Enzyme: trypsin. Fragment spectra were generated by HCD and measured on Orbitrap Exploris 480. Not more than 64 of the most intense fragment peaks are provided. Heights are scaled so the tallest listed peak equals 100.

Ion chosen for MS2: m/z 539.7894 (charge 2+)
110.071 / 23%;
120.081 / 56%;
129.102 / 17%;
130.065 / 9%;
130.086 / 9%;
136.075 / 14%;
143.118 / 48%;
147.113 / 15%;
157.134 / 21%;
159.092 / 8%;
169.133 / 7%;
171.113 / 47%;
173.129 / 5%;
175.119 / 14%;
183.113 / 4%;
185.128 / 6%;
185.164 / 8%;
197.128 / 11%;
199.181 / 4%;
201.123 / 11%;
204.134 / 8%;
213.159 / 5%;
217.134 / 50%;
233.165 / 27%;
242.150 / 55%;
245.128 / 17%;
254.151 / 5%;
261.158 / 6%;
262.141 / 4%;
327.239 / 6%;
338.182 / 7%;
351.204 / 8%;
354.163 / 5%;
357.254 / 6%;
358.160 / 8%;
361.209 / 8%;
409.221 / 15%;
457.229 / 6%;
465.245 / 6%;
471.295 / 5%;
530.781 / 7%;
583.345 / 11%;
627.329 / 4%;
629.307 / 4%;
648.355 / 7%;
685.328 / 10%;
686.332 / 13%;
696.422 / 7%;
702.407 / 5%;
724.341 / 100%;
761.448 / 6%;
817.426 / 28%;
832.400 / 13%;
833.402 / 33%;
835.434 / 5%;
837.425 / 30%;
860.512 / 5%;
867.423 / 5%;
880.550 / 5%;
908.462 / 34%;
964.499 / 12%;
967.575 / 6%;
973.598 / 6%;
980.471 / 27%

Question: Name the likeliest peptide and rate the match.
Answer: GLAIWEAYR
Conf.: secure
Close rivals: none in contention

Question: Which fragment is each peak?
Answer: Y immonium (136.075) | a2 (143.118) | W immonium (159.092) | b2 (171.113) | y1 (175.119) | b3 (242.150) | y2 (338.182) | y5-NH3++ (354.163) | y3 (409.221) | precursor-H2O++ (530.781) | y5 (724.341) | y6 (837.425) | y7 (908.462)

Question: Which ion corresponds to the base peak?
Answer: The signal at m/z 724.341 corresponds to y5, namely the last 5 residues (WEAYR), charge 1+.